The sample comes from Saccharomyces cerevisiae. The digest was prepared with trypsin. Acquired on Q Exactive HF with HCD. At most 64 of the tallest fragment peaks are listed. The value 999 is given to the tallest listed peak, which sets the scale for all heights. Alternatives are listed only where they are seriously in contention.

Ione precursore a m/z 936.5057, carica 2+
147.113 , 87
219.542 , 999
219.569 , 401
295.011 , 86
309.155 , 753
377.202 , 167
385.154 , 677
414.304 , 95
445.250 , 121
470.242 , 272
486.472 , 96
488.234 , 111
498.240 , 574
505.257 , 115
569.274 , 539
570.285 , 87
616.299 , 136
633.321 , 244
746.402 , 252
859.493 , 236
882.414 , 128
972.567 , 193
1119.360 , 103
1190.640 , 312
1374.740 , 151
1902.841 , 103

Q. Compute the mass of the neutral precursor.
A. M = (m/z − 1.00728) × 2 = 1870.997 Da.

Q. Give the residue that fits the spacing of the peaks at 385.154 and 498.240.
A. The step is 113.086; leucine or isoleucine (L/I) has residue mass 113.084 and matches it.

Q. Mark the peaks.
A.
m/z 147.11: y1
m/z 377.20: y3
m/z 385.15: b4
m/z 445.25: internal-LSMI
m/z 470.24: a5
m/z 488.23: y4-17
m/z 498.24: b5
m/z 505.26: y4
m/z 569.27: b6
m/z 616.30: y5-17
m/z 633.32: y5
m/z 746.40: y6
m/z 859.49: y7
m/z 882.41: b9-18
m/z 972.57: y8
m/z 1190.64: y10

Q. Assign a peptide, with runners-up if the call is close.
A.
1. [-17.0265]-QAAMIALSMILIQQTEK | very strong